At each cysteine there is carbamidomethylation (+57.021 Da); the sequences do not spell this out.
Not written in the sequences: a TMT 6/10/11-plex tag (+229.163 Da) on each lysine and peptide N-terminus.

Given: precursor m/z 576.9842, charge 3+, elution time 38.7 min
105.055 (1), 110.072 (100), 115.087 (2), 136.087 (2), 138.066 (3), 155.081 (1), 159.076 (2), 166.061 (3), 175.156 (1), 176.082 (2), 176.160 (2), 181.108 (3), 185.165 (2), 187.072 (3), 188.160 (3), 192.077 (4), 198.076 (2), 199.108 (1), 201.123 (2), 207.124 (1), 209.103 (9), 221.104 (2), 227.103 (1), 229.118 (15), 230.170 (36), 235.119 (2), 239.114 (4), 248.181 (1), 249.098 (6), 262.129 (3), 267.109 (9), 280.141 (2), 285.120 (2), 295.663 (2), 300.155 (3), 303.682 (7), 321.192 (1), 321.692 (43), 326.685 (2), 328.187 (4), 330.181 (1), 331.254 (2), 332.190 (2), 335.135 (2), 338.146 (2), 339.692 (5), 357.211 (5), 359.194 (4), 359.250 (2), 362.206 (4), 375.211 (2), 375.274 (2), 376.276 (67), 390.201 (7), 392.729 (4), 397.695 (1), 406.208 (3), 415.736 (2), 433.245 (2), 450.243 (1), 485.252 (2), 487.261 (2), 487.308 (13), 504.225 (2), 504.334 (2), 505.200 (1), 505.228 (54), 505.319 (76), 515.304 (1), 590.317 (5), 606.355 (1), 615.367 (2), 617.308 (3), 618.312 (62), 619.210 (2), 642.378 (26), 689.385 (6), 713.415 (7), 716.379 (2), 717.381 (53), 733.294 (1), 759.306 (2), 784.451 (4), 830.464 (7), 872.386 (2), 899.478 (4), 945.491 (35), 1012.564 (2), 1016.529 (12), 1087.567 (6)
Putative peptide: CDLVLDAAHEK
ID confidence: almost certain
Mods: only the fixed ones | Theoretical neutral mass: 1727.9282 Da | Share of listed intensity explained: 87% | From protein: Ataxin-2 (Atxn2, O70305) | Location: 271-281 | Observed mass: 1727.931 Da
Annotated peaks: 110.072 = imm H, 505.319 = y2, 376.276 = y1, 618.312 = b3, 505.228 = b2, 717.381 = b4, 321.692 = y3++, 230.170 = cleaved tag, 945.491 = b6, 642.378 = y3, 229.118 = DL internal, 487.308 = y2-H2O, 1016.529 = b7, 209.103 = AH internal, 267.109 = HE internal, 830.464 = b5, 390.201 = b1, 713.415 = y4, 249.098 = HE-H2O internal, 689.385 = a4, 1087.567 = b8, 590.317 = a3, 357.211 = y4++, 362.206 = a1, 899.478 = y6, 784.451 = y5, 392.729 = y5++, 239.114 = HE-CO internal, 328.187 = DLV internal, 187.072 = DA internal, 181.108 = AH-CO internal, 300.155 = LDA internal, 1012.564 = y7, 159.076 = DA-CO internal, 280.141 = AAH internal, 201.123 = DL-CO internal, 359.250 = y1-NH3, 338.146 = AHE internal, 450.243 = y6++

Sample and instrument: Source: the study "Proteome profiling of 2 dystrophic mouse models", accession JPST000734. The sample originates from Mus musculus. Conditions of this sample: strain: C57BL/6 background; material: tibialis anterior muscle; health: mixed: healthy and Duchenne muscular dystrophy models; multiplexed genotypes: wild type, mdx, mdx52 (3 mice each); fraction: IEF fraction 47. Proteolysis was carried out with trypsin. Acquisition details: instrument Q Exactive, fragmentation HCD.